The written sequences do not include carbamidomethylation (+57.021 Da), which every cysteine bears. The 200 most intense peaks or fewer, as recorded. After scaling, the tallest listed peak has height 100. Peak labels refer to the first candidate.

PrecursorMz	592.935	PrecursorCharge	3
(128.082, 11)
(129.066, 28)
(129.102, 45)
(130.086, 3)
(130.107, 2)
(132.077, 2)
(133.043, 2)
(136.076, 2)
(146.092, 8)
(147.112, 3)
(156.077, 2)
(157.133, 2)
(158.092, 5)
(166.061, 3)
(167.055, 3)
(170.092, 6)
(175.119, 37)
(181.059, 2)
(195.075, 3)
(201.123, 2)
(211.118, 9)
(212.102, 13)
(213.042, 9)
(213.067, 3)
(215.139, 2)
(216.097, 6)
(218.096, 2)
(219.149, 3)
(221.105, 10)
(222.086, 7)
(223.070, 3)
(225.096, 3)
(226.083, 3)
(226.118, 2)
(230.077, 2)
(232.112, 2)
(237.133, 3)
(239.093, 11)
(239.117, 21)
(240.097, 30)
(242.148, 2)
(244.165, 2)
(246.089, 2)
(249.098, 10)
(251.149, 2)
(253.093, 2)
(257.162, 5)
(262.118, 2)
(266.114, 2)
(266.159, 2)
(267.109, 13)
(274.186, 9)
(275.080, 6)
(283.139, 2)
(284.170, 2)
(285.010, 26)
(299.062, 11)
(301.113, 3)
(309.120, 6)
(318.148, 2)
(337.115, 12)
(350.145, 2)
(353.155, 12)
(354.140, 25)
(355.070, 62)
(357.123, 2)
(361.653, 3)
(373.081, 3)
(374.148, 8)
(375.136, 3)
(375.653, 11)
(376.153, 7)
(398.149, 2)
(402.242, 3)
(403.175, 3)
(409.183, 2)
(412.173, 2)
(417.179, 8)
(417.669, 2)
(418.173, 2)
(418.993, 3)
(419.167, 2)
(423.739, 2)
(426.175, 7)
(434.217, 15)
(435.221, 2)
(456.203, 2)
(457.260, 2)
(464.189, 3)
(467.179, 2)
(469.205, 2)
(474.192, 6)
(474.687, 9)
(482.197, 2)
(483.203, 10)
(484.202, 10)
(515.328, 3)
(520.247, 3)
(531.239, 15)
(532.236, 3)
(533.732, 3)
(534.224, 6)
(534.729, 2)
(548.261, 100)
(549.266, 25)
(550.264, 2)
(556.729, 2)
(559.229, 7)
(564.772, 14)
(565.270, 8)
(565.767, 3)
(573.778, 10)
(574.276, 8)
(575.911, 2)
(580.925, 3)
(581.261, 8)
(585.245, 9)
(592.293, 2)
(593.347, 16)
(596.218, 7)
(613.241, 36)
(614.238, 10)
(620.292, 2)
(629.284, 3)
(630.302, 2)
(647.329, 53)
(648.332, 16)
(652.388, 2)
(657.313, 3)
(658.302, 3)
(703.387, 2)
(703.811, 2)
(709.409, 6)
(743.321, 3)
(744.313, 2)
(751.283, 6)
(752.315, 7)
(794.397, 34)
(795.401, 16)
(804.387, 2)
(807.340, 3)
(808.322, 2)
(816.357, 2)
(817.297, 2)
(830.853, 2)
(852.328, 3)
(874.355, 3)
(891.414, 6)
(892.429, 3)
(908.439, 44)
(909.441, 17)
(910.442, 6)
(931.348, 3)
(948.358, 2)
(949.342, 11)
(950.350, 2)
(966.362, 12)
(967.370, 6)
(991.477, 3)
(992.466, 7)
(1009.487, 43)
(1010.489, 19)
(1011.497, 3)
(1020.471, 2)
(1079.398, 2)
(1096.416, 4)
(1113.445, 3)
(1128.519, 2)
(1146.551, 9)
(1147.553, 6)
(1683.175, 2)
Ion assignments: 133.043 immonium C(cam), 158.092 y_1-NH3, 175.119 y_1, 216.097 TN internal, 218.096 NM-CO internal, 240.097 b_2-NH3, 246.089 NM internal, 249.098 EH-H2O internal, 257.162 y_2-NH3, 262.118 NF internal, 267.109 EH internal, 274.186 y_2, 275.080 NC internal, 353.155 b_3-H2O, 354.140 b_3-NH3, 357.123 NME-H2O internal, 374.148 QNM internal, 375.136 NME internal, 375.653 b_6-H2O 2+, 376.153 b_6-H2O 2+ isotope, 398.149 MEH internal, 426.175 b_7-H2O 2+, 434.217 y_3, 435.221 y_3 isotope, 482.197 EHTN internal, 483.203 b_8-H2O 2+, 484.202 b_4-H2O, 531.239 y_4-NH3, 548.261 y_4, 549.266 y_4 isotope, 550.264 y_4 2nd isotope, 556.729 b_9-H2O 2+, 564.772 y_9-H2O 2+, 565.270 y_9-H2O 2+ isotope, 565.767 y_9-H2O 2+ 2nd isotope, 573.778 y_9 2+, 574.276 y_9 2+ isotope, 613.241 b_5-H2O, 630.302 y_5-NH3, 647.329 y_5, 648.332 y_5 isotope, 751.283 b_6-NH3, 752.315 b_12 2+, 794.397 y_6, 795.401 y_6 isotope, 816.357 y_13-NH3 2+, 852.328 b_7-NH3, 891.414 y_7-NH3, 908.439 y_7, 909.441 y_7 isotope, 910.442 y_7 2nd isotope, 991.477 y_8-H2O, 992.466 y_8-NH3, 1009.487 y_8, 1010.489 y_8 isotope, 1011.497 y_8 2nd isotope, 1113.445 b_9-NH3, 1146.551 y_9, 1147.553 y_9 isotope
Possible peptides:
#1 QQNMEHTNFVNCVR [almost certain, 99%]
Modifications: only the fixed ones | Monoisotopic mass: 1775.7832 Da | Cleavages seen: 9 of 13 | From protein: Actin-interacting protein 1 (DPMN_067176, A0A9D4BL51) | Precursor neutral mass: 1775.783 Da

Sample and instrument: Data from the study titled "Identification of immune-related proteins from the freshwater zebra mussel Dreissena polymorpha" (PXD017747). The sample under study is from Dreissena polymorpha. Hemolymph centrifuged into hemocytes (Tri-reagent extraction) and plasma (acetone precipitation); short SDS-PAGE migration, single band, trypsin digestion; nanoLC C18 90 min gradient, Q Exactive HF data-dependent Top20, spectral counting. Protease: trypsin. Mass spectrometer: Q Exactive HF.